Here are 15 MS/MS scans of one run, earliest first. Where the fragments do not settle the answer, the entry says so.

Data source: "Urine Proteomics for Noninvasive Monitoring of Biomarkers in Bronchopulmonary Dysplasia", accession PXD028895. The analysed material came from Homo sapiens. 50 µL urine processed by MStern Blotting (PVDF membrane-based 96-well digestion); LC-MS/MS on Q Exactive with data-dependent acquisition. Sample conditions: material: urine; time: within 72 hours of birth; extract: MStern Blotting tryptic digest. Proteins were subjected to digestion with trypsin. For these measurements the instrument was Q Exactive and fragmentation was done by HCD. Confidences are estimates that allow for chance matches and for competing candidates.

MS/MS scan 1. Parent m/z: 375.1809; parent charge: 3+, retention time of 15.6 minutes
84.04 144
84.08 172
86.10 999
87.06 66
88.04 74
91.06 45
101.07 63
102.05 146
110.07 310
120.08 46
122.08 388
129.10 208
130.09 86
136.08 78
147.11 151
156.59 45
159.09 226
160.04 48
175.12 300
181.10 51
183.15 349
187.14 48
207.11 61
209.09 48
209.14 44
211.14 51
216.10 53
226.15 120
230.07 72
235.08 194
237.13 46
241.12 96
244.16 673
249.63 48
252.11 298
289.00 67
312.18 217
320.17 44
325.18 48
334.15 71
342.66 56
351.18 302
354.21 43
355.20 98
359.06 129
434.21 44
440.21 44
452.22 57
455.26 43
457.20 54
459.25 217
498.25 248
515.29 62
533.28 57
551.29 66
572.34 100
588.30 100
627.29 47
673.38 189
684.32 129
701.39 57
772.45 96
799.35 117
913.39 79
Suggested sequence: PINDGEWHR (prob. 99%)
Interpreted peaks: imm. L/I (86.10), a2 (183.15), imm. H (110.07), y1 (175.12), y3 (498.25), imm. W (159.09), y2 (312.18), imm. E (102.05), imm. E-H2O (84.04), y5 (684.32), y6 (799.35), y3-NH3^2 (241.12), y7 (913.39), imm. D (88.04), internal ND (230.07), y5-NH3^2 (334.15), imm. N (87.06), y5^2 (342.66), y7^2 (457.20), b2 (211.14), y3^2 (249.63), b3 (325.18), y4 (627.29), y2^2 (156.59), b4 (440.21)

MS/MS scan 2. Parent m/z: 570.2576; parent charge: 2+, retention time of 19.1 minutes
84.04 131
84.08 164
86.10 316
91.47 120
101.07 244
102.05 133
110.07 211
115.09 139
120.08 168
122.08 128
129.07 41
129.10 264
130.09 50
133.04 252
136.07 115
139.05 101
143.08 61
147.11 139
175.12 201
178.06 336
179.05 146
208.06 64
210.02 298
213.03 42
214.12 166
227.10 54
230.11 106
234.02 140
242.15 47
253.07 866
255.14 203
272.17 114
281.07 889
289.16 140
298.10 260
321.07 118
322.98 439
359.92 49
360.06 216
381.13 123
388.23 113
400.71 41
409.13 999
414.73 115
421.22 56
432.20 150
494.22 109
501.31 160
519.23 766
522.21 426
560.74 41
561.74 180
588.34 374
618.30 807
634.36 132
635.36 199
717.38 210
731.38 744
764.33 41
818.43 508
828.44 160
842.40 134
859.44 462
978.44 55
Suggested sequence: C(+39.99)HQLVSC(+57.02)PR (prob. 75%); else something unlisted (prob. 25%)
Interpreted peaks: b3 (409.13), b2 (281.07), a2 (253.07), y5 (618.30), y4 (519.23), y6 (731.38), y7 (859.44), b4 (522.21), imm. L/I (86.10), imm. C(cam) (133.04), imm. Q (101.07), imm. H (110.07), y2-NH3 (255.14), y1 (175.12), parent-NH3^2 (561.74), y3 (432.20), imm. Q-NH3 (84.04), a3 (381.13), y2 (272.17), a4 (494.22), y7-H2O^2 (421.22), internal QL (242.15)

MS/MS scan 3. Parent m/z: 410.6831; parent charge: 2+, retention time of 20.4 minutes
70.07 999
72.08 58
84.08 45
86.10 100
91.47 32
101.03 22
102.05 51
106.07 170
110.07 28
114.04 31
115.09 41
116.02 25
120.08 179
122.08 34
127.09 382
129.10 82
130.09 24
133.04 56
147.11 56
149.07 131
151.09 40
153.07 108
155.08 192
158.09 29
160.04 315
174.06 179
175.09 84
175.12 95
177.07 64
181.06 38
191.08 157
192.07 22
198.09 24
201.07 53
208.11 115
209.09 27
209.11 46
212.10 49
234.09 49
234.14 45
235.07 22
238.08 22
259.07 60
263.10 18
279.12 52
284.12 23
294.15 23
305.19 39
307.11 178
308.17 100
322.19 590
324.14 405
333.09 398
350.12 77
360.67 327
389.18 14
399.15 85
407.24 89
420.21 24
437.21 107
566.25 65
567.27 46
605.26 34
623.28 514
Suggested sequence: (+43.01)-GPGEDFR (prob. 80%); else something unlisted (prob. 20%)
Interpreted peaks: imm. P (70.07), y2 (322.19), y5 (623.28), y6^2 (360.67), imm. F (120.08), y3 (437.21), y1 (175.12), internal PGED (399.15), y4 (566.25), imm. E (102.05), y5-H2O (605.26), y1-NH3 (158.09), b2 (198.09), internal PGE (284.12), b1 (101.03)

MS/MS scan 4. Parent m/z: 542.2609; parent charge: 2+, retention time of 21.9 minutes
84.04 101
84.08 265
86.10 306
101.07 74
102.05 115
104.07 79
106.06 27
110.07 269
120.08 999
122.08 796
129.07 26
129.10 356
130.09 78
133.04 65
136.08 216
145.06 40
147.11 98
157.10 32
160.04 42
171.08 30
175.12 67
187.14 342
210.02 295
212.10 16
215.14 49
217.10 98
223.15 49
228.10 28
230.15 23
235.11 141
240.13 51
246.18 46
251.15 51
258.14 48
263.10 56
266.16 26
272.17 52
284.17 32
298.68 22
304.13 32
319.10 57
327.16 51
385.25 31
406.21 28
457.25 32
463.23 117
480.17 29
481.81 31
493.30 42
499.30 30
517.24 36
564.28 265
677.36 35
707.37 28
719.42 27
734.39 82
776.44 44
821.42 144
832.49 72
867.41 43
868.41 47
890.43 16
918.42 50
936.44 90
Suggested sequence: FS(+27.99)SGITGC(+57.02)VK (prob. 60%); else FSS(+27.99)GITGC(+57.02)VK (prob. 15%); else (+27.99)-FSSGITGC(+57.02)VK (prob. 10%)
Positional isomers that this scan does not fully resolve.
Interpreted peaks for the leading candidate: imm. F (120.08), y1-H2O (129.10), imm. L/I (86.10), imm. K-NH3 (84.08), y5 (564.28), y8 (821.42), a2 (235.11), y4 (463.23), y1 (147.11), y9 (936.44), y7 (734.39), y1-NH3 (130.09), imm. C(cam) (133.04), internal TGC(+57.02) (319.10), b2 (263.10), internal SGI-H2O (240.13), y9-H2O (918.42), internal SGI (258.14), y2 (246.18), y6 (677.36), y3 (406.21)

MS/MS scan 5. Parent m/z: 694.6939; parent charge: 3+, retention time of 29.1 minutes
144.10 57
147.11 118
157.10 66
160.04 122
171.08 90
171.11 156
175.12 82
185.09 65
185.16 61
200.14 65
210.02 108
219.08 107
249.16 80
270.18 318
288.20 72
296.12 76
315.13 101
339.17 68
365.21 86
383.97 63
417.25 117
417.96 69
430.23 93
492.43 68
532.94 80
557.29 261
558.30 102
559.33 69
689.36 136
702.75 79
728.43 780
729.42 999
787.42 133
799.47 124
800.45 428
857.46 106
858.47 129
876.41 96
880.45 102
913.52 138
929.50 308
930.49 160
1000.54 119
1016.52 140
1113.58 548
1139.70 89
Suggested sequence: VAVINSAQDAPSEAPTEVGVK (prob. 90%)
Interpreted peaks: y7 (729.42), y11 (1113.58), y8 (800.45), b3 (270.18), y9 (929.50), y11^2 (557.29), b2 (171.11), y10 (1016.52), y1 (147.11), b9-H2O (880.45), internal AQD (315.13), y7^2 (365.21), internal VG (157.10), internal PS (185.09)

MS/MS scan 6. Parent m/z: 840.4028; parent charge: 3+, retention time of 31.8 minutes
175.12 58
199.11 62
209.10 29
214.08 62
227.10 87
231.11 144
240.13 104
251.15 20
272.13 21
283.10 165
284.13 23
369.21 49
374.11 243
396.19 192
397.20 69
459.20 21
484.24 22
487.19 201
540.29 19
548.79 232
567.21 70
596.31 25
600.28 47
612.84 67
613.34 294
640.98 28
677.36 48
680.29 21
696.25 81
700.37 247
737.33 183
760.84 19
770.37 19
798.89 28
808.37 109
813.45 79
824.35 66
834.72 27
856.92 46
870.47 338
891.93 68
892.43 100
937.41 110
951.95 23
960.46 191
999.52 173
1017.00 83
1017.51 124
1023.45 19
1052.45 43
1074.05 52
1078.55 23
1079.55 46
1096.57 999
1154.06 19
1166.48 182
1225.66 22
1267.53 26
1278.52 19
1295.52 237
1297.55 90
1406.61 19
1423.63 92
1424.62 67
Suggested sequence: (+27.99)-GQC(+57.02)IIHAENDEKPEGLSPNLNR (prob. 90%)
Interpreted peaks: y10 (1096.57), y8 (870.47), y5 (613.34), y6 (700.37), b3 (374.11), b11 (1295.52), y10^2 (548.79), b4 (487.19), y17^2 (960.46), b6 (737.33), b10 (1166.48), y9 (999.52), y18^2+i (1017.51), b8 (937.41), b7 (808.37), y16^2+i (892.43), internal PE (227.10), y18^2 (1017.00), y7 (813.45), y16^2 (891.93), y11^2 (612.84), b2 (214.08), internal PE-CO (199.11), y1 (175.12), y12^2 (677.36), b5 (600.28), y10-NH3 (1079.55), internal HA (209.10), parent-NH3^3 (834.72), a11 (1267.53), y5-NH3 (596.31), y10-H2O (1078.55), y17-NH3^2 (951.95), internal PEG (284.13), internal EKPE (484.24), y2-NH3 (272.13), a4 (459.20), internal IH (251.15), b13^2 (760.84)

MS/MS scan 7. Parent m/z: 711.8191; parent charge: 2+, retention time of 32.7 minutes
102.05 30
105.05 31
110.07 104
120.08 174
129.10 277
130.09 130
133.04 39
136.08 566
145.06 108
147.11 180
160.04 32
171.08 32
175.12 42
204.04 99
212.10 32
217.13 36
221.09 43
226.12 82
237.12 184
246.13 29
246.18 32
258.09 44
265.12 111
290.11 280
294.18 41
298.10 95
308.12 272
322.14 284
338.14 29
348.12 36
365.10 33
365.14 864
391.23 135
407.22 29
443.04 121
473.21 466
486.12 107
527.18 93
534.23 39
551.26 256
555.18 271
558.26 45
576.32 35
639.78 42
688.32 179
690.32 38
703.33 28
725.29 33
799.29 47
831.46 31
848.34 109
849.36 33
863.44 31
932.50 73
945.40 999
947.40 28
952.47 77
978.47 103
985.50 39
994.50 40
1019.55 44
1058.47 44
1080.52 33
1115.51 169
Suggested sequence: (+43.01)-TYGLPC(+57.02)HC(+57.02)PFK (prob. 90%)
Interpreted peaks: y7 (945.40), b3 (365.14), imm. Y (136.08), y7^2 (473.21), b2-H2O (290.11), y1-H2O (129.10), b2 (308.12), internal PC(+57.02)HC(+57.02) (555.18), y4 (551.26), y1 (147.11), y5 (688.32), imm. F (120.08), y9 (1115.51), y3 (391.23), y1-NH3 (130.09), y6 (848.34), b1 (145.06), imm. H (110.07), internal C(+57.02)H (298.10), internal PC(+57.02)HC(+57.02)PF (799.29), y9^2 (558.26), internal PC(+57.02) (258.09), internal YG (221.09), y10^2 (639.78), y2 (294.18), imm. C(cam) (133.04), y4-NH3 (534.23)

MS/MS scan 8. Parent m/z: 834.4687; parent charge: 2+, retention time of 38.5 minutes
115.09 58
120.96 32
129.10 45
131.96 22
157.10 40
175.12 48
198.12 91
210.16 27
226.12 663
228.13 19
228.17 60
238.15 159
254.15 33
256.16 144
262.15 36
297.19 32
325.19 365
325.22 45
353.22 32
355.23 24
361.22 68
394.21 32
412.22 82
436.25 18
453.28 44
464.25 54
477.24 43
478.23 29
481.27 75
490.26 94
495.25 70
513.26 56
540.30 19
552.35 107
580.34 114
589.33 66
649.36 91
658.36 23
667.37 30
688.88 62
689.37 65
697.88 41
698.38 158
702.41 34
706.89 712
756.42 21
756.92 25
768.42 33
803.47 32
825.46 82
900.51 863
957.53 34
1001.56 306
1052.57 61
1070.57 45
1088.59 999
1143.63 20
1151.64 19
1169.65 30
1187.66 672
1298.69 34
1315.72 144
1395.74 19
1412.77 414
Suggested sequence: K(+27.99)VPQVSTPTLVEVSR (prob. 80%); else (+27.99)-KVPQVSTPTLVEVSR (prob. 10%)
Positional isomers that this scan does not fully resolve.
Interpreted peaks for the leading candidate: y10 (1088.59), y8 (900.51), y13^2 (706.89), y11 (1187.66), internal PQ (226.12), y13 (1412.77), internal VPQ (325.19), y9 (1001.56), b2-H2O (238.15), y13-NH3^2 (698.38), b2 (256.16), y12 (1315.72), b5 (580.34), a5 (552.35), y4 (490.26), internal PQ-CO (198.12), b6-H2O (649.36), parent-H2O^2 (825.46), internal PQVS (412.22), b4 (481.27), y3 (361.22), y5 (589.33), a2 (228.17), internal PQVST (513.26), b4-NH3 (464.25), y1 (175.12), a1 (129.10), y10-H2O (1070.57), a3 (325.22), a4 (453.28), y13-H2O^2 (697.88), y2 (262.15), y12-NH3 (1298.69), y6 (702.41), b7 (768.42), b3 (353.22), y11-H2O (1169.65), b6 (667.37), y14^2+i (756.92), y12^2 (658.36), y14^2 (756.42), y13-NH3 (1395.74), b10^2 (540.30), internal QV (228.13)

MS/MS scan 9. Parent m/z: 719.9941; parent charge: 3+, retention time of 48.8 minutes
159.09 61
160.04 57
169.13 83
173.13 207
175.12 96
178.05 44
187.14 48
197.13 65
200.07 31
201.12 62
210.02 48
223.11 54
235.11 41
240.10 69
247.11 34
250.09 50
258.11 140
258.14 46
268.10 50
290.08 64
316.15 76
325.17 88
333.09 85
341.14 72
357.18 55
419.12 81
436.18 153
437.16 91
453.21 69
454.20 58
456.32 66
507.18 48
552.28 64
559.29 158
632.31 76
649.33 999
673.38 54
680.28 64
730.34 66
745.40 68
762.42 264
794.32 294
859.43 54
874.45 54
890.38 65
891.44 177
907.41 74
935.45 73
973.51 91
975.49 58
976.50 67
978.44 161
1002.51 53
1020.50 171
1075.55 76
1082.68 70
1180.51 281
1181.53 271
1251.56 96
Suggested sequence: (+43.01)-HSWPENLAC(+57.02)EELPVYDR (prob. 85%); else something unlisted (prob. 15%)
Interpreted peaks: y5 (649.33), b6 (794.32), y6 (762.42), y7 (891.44), y8 (1020.50), b8 (978.44), b3-H2O (436.18), y1 (175.12), y10 (1251.56), y5^2 (325.17), internal PV-CO (169.13), internal C(+57.02)EE (419.12), y5-NH3 (632.31), b7 (907.41), internal PEN (341.14), y3 (453.21), b7-NH3 (890.38), internal PV (197.13), b5 (680.28), internal C(+57.02)E (290.08), y4 (552.28), imm. W (159.09), internal ENL (357.18), b2-H2O (250.09), b2 (268.10)

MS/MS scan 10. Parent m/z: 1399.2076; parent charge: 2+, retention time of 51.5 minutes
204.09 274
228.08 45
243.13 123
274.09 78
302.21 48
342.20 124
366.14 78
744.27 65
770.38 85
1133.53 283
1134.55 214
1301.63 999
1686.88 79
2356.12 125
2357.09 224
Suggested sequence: ELVVPVAGSC(+57.02)VVDAVPAPGPSPSLYC(+57.02)R isolated at M+1 (prob. 60%); else something unlisted (prob. 40%)
Interpreted peaks: y12 (1301.63), y10 (1133.53), y23 (2356.12), b3 (342.20), b2 (243.13)

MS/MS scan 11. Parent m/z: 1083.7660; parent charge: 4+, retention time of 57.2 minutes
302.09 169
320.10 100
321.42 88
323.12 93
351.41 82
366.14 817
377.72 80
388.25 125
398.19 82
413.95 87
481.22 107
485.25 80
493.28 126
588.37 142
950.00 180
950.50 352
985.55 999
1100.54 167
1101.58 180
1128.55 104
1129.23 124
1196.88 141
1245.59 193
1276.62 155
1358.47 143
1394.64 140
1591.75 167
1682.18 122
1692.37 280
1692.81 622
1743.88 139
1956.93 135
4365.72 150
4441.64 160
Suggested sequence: EAGHSVSGIYMIKPENSNGPMQLWC(+57.02)ENSLDPGGWTVIQK isolated at M+2 (prob. 30%); else EAGHSVSGIYMIKPENSN(+0.98)GPMQLWC(+57.02)ENSLDPGGWTVIQK isolated at M+1 (prob. 20%); else something unlisted (prob. 50%)
The 1 Da shift has two readings: isotope or deamidation.
Interpreted peaks for the leading candidate: y9 (985.55), b12 (1245.59), y5 (588.37), y9^2 (493.28), y3 (388.25)

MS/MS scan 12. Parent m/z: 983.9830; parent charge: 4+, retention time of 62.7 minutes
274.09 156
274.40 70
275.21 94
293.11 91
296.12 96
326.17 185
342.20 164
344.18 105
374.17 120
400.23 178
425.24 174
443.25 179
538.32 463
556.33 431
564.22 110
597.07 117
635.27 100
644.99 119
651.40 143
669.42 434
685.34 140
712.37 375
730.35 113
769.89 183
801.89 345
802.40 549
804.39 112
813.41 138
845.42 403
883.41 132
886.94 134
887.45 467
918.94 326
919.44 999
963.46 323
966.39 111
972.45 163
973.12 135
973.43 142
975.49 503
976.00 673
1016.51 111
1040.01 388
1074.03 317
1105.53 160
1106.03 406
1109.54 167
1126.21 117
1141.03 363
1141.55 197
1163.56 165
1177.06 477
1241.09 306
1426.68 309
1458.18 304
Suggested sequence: VIETLLMDTPSSYEAAMELFSPDQDM(+15.99)REAGAQLKK isolated at M+2 (prob. 70%); else VIETLLMDTPSSYEAAMELFSP(+15.99)DQDMREAGAQLKK isolated at M+2 (prob. 20%)
Positional isomers that this scan does not fully resolve.
Interpreted peaks for the leading candidate: y16^2+i (919.44), y17^2+i (976.00), y14^2+i (802.40), y17^2 (975.49), y16-CH4SO^2+i (887.45), b5-H2O (538.32), b6 (669.42), b5 (556.33), y19^2+i (1106.03), y15^2 (845.42), y18^2 (1040.01), y20^2 (1141.03), y14^2 (801.89), y16^2 (918.94), y22^2 (1241.09), y26^2 (1458.18), internal IET-H2O (326.17), b4 (443.25), b4-H2O (425.24), y31^3 (1163.56), b3 (342.20), y26^3 (972.45), y19^2 (1105.53), b6-H2O (651.40), y15-CH4SO^2 (813.41), y16-CH4SO^2 (886.94), internal MEL (374.17), b9 (1016.51), internal PSSYE (564.22), internal IET (344.18), internal PSSYEA (635.27), y2 (275.21), internal YE (293.11)

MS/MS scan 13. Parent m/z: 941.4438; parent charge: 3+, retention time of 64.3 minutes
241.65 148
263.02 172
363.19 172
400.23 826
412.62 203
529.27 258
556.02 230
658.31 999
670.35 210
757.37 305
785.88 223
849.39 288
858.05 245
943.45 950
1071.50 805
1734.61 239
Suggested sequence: GFSWLSSDPGGLESDTLQWVEEPQR isolated at M+2 (prob. 90%)
Interpreted peaks: y5 (658.31), y7 (943.45), y3 (400.23), y8 (1071.50), y6 (757.37), y4 (529.27)

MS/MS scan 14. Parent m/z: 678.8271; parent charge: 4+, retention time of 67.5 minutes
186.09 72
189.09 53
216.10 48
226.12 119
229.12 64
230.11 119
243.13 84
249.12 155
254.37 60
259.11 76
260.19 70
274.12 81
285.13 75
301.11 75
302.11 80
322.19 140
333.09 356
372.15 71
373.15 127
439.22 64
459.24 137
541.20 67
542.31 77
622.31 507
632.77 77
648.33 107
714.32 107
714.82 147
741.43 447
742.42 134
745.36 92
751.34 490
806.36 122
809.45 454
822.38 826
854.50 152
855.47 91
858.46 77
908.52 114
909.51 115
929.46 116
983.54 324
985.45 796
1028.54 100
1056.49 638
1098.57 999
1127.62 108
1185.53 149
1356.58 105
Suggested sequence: GSVLRVELEDWAGNEAYAEYHFR isolated at M+1 (prob. 98%)
Interpreted peaks: b10 (1098.57), y6 (822.38), y7 (985.45), y8 (1056.49), y4 (622.31), y5 (751.34), b7 (741.43), b9 (983.54), b8 (854.50), y9 (1185.53), y12^2+i (714.82), y2 (322.19), y3 (459.24), b3-H2O (226.12), y12^2 (714.32), y11 (1356.58), internal EL (243.13), internal DW-CO (274.12), internal DW (302.11), internal HF (285.13), internal GNE (301.11), internal AGNE (372.15), internal VE (229.12)

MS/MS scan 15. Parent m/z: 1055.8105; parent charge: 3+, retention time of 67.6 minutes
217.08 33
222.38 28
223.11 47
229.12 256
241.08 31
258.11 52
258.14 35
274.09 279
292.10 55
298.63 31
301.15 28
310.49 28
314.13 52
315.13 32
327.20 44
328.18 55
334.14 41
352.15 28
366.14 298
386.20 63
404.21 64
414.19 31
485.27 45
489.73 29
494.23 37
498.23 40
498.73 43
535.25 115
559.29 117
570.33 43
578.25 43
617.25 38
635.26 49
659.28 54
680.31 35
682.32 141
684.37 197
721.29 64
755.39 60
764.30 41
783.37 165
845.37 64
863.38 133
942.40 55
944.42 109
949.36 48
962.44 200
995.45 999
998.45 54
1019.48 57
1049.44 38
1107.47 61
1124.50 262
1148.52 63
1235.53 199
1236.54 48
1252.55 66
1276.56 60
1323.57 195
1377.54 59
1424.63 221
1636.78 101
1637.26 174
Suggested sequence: VEVSEDFGVGQEITSYTAQEPDTFMEQK isolated at M+1 (prob. 95%)
Interpreted peaks: y8 (995.45), y9 (1124.50), b2 (229.12), y12 (1424.63), b9 (962.44), y10-NH3 (1235.53), y11 (1323.57), y6 (783.37), y5 (682.32), b8 (863.38), y4 (535.25), b9-H2O (944.42), y10 (1252.55), b8-H2O (845.37), y3 (404.21), y3-H2O (386.20), y9-NH3 (1107.47), b12 (1276.56), b10 (1019.48), b3 (328.18), b6 (659.28), internal PDT (314.13), internal QE (258.11), y8^2+i (498.73), internal TSY-H2O (334.14), y8^2 (498.23), y2-NH3 (258.14), internal SE (217.08), internal GQE (315.13), internal TAQ (301.15), internal TSY (352.15)